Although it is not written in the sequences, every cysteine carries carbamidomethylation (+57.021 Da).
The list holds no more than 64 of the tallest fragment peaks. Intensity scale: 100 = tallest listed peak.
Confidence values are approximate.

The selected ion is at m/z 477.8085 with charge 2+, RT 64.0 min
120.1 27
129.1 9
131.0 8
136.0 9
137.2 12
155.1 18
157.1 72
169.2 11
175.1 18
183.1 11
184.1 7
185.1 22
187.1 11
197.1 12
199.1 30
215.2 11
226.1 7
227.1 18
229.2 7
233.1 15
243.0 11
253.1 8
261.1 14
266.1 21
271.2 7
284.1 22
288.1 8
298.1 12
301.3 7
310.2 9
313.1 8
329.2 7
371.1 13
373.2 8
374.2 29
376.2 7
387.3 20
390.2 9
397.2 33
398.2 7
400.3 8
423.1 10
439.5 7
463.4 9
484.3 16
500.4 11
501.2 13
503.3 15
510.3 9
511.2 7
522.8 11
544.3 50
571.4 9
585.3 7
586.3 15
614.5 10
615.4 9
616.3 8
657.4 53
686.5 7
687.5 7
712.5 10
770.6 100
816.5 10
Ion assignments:
  155.1 y1
  284.1 y2
  397.2 y3
  544.3 y4
  657.4 y5
  329.2 y5++
  770.6 y6
  185.1 b2
  298.1 b3
  137.2 y1-H2O
  157.1 a2
  120.1 immonium F
  398.2 y3 isotope
Sequence: ALLIFLEK[+8.0142]
P(correct): 99%
Mods: a heavy SILAC label on K8
Elemental formula: C41[13C]6H79N7[15N]2O11
Error: -1.7 ppm
Bond coverage: 6 of 7
Protein match: Chaperone Ric-8A (RIC8A, Q9NPQ8)
Residues: 312-319
Precursor neutral mass: 953.602 Da
Residues whose order the peaks leave open: A1-L2

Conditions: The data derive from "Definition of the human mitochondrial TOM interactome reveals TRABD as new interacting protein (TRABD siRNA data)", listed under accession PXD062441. Sample: Homo sapiens. Sample conditions: strain: HEK293 Flp-In T-REx; material: whole cell lysate; medium: SILAC DMEM high glucose with 10% dialyzed FBS; time: 72 h after siRNA transfection; silac mix: TRABD siRNA versus non-targeting siRNA. The digest was prepared with trypsin. Fragment spectra were generated by HCD and measured on Orbitrap Ascend. The fragment scans are low resolution (about ±0.5 m/z).